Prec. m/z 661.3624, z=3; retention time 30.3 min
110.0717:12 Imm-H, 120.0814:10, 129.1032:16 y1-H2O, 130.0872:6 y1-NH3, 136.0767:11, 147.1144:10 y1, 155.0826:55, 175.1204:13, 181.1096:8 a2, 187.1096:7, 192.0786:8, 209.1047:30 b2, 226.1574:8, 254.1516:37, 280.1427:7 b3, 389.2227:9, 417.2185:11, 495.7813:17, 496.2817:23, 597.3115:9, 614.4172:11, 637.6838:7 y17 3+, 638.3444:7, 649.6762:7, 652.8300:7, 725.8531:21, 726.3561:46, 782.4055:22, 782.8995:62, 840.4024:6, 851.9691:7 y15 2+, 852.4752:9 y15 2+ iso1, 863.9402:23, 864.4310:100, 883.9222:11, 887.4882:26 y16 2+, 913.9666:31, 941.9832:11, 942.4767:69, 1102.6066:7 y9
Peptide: AHASGITELTDLDREILK
Estimated confidence: 60%

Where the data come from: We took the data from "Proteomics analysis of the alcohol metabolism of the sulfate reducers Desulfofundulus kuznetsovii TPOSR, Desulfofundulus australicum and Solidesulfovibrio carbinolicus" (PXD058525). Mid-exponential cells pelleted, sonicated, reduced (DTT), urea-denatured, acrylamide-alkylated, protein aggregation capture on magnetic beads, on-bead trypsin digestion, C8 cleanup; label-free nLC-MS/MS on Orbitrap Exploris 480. Sample conditions: material: cells; genotype: wild type; treatment: electron donor: ethanol; dose: 20 mM; medium: sulfate basal medium with cobalt and vitamin B12; time: mid-exponential phase. The proteins underwent trypsin digestion. MS/MS on Orbitrap Exploris 480, fragmentation by HCD.